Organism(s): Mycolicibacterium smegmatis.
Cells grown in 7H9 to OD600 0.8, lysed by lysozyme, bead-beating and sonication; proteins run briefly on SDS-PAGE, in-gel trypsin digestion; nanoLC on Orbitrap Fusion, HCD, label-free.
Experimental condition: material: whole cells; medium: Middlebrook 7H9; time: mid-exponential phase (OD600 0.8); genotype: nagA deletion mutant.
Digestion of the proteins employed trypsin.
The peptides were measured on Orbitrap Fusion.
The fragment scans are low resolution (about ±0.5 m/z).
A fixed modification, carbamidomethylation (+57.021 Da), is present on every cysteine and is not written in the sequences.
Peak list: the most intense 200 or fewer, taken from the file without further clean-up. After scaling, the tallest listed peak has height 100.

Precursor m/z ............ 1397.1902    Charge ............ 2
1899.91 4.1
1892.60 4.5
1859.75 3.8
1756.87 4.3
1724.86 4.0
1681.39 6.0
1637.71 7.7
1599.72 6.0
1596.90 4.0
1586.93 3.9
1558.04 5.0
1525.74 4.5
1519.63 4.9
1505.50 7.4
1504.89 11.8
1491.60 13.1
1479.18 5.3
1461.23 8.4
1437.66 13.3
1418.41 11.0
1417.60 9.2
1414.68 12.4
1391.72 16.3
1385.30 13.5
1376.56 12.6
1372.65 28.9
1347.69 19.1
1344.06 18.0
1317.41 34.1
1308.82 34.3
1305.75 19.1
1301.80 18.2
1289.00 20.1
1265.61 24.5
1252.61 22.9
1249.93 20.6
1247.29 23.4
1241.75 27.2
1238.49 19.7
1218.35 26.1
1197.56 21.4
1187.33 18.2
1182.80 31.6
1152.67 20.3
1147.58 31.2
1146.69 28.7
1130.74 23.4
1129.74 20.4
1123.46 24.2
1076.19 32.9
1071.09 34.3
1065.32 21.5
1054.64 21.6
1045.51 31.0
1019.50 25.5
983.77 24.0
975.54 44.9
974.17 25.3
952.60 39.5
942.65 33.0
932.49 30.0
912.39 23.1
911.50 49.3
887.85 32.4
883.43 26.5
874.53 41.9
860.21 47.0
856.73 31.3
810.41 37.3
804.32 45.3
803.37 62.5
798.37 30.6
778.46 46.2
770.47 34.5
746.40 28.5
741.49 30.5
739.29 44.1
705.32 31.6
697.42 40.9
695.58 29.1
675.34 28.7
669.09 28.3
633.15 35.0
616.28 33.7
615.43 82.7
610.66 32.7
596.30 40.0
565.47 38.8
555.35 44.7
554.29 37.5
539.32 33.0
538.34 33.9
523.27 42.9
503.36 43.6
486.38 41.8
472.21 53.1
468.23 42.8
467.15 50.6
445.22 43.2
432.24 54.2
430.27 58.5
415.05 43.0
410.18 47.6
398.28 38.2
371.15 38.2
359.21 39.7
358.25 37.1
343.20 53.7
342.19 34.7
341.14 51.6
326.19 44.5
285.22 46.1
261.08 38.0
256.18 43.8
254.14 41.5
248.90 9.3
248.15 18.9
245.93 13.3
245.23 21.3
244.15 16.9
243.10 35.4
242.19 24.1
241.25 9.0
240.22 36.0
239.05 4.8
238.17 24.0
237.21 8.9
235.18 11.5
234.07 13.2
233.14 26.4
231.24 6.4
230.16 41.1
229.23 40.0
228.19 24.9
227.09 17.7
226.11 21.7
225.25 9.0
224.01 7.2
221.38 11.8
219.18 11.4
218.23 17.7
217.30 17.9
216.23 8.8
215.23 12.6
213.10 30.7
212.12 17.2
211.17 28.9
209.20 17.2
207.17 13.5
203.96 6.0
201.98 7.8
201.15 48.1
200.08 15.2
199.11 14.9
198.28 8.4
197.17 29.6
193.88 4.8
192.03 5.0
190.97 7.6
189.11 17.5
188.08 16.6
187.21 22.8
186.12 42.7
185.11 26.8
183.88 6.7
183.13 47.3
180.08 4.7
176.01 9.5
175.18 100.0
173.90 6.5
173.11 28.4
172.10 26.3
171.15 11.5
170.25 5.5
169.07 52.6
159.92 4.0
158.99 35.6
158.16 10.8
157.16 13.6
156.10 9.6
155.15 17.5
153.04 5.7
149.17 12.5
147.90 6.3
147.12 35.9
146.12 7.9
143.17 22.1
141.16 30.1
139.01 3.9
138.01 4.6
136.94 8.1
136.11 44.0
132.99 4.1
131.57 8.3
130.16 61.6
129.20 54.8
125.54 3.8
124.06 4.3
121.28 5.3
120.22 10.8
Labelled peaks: 175.18 y1 +R, 343.20 y3 +PA, 675.34 y6 +GQM(+15.99), 746.40 y7 +A, 803.37 y8 +G, 874.53 y9 +A, 975.54 y10 +T, 1372.65 y14, 186.12 b2 +AN, 285.22 b3 +V, 770.47 b8, 157.16 y1-H2O, 228.19 y2-H2O, 169.07 b2-NH3, 523.27 b6-NH3, 1045.51 b10-NH3, 136.11 Imm-Y
First choice: ANVPASMVEYVIM(+15.99)GQVLTAGAGQM(+15.99)PAR
How sure: 85%
Alternative assignments: ANVPASM(+15.99)VEYVIMGQVLTAGAGQM(+15.99)PAR (5%)
The fragments leave the site open.
Chemical formula: C119H197N33O38S3
Precursor mass error: -0.0 ppm
Explained intensity: 15%
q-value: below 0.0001
Neutral mass: 2792.366 Da
Stretches of unproven order: A1-N2, P4-V8, E9-M13, G14-L17, G22-M24, P25-A26